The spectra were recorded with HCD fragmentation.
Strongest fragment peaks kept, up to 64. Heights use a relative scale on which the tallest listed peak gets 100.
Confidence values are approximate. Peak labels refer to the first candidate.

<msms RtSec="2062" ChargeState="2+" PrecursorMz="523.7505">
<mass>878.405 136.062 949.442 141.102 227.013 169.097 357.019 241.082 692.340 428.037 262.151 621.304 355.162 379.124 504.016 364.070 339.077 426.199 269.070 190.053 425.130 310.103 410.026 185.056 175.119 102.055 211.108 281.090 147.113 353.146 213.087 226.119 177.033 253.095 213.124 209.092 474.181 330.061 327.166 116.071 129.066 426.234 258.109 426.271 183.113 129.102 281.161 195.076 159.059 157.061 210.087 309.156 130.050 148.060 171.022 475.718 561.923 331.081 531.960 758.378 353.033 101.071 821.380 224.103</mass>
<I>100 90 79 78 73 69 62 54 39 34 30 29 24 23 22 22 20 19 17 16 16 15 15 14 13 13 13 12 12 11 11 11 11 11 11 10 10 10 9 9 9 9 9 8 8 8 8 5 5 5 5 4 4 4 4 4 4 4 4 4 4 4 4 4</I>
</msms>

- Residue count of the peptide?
  Residues: 10.

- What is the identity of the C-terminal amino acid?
  Arginine, i.e. R.

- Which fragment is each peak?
  y8 878.405 | y9 949.442 | a2 141.102 | b2 169.097 | y6 692.340 | y2 262.151 | y5 621.304 | b4 355.162 | b5 426.199 | y1 175.119 | imm(E) 102.055 | b3 226.119 | a4 327.166 | int(AGE) 258.109 | y7 821.380

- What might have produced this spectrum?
  PAGEAVMESR
Chance of being right: 0.99